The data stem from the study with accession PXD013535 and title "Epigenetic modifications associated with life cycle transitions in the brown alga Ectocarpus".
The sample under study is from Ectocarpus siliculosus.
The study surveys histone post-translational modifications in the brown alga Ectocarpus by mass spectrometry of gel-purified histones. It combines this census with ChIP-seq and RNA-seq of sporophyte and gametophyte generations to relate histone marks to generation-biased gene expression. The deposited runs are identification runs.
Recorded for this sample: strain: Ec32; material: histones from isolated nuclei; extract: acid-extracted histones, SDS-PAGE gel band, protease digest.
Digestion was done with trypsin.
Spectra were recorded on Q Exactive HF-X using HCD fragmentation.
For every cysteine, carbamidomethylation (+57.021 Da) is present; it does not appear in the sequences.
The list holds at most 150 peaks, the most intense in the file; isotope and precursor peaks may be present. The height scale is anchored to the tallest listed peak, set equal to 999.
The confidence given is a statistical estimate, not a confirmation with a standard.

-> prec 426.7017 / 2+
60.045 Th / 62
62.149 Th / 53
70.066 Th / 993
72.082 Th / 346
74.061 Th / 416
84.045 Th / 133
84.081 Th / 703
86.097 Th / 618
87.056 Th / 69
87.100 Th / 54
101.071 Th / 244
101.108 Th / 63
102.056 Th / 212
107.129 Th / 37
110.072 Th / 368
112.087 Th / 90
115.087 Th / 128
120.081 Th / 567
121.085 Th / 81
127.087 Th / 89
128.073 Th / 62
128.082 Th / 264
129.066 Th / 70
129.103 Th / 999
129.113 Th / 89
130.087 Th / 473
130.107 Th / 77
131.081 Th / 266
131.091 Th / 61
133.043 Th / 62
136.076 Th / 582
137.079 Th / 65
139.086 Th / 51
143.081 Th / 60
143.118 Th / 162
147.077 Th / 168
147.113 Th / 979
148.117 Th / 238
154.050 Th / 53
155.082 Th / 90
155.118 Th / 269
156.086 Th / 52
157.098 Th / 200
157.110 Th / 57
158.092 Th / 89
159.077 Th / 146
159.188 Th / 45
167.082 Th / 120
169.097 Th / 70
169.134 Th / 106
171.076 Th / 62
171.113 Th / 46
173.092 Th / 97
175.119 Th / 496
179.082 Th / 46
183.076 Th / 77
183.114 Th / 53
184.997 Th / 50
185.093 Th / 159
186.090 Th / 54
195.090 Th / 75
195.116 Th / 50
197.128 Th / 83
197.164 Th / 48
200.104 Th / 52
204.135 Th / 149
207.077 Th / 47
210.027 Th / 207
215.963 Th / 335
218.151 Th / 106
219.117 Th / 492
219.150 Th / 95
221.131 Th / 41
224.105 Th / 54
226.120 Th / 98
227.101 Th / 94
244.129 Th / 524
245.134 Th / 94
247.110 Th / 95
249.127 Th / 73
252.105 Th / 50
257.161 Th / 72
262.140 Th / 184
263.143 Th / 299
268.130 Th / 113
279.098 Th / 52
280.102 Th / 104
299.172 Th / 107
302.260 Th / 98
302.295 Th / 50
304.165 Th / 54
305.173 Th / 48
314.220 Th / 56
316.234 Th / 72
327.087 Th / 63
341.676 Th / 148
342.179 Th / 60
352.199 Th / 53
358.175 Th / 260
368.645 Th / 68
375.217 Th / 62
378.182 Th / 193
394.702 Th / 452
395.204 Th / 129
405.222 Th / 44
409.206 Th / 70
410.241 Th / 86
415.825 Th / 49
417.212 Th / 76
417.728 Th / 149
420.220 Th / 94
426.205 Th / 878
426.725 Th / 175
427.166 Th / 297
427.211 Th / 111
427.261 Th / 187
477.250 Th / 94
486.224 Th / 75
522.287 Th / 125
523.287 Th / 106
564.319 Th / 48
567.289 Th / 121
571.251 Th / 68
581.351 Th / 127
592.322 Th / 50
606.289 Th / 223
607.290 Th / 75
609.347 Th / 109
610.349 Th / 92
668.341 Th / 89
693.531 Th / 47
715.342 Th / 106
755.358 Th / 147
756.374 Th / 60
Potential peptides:
1) M(+15.99)VEVCAK 0.98
Formula: C34H61N9O12S2
Calculated mass: 851.3881 Da
Precursor error: +0.9 ppm
Intensity explained: 29%
Bond coverage: 5 of 6
Protein match: ribose-5-phosphate isomerase (RPI, D8LDV8)
Residues: 111-117
Protein's organism: Ectocarpus siliculosus
Observed mass: 851.389 Da
Residues the ladder does not order: M1-V2
What each peak is:
* 72.082 = immonium V
* 84.045 = immonium E-18
* 84.081 = immonium K-17
* 101.108 = immonium K
* 102.056 = immonium E
* 129.103 = y1-18
* 130.087 = y1-17
* 130.107 = y1-18 iso1
* 131.091 = y1-17 iso1
* 133.043 = immonium C(cam)
* 147.113 = y1
* 148.117 = y1 iso1
* 183.114 = b2-64
* 218.151 = y2
* 219.117 = a2
* 247.110 = b2
* 378.182 = y3
* 394.702 = p-64^2
* 395.204 = p-64^2 iso1
* 477.250 = y4
* 571.251 = b5-64
* 606.289 = y5
* 607.290 = y5 iso1